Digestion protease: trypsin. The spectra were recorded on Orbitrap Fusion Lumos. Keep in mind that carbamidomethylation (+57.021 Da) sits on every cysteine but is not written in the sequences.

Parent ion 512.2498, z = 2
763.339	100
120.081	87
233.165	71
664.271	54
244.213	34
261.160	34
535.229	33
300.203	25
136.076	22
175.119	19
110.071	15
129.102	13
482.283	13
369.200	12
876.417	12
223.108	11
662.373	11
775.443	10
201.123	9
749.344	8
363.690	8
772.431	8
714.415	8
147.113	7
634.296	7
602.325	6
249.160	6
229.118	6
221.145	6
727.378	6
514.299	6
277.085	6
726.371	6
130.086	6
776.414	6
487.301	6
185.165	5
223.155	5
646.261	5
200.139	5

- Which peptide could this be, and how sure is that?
  FLVEACRE
Confidence: firm

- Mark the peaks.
  120.081 [imm F]; 201.123 [int. VE-CO]; 229.118 [int. VE]; 233.165 [a2+]; 261.160 [b2+]; 535.229 [y4+]; 646.261 [y5-H2O+]; 664.271 [y5+]; 763.339 [y6+]; 876.417 [y7+]

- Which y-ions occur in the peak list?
  y4, y5, y6 and y7.

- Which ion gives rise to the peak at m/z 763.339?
  The ion y6+ accounts for m/z 763.339: the last 6 residues (VEACRE), charge 1+.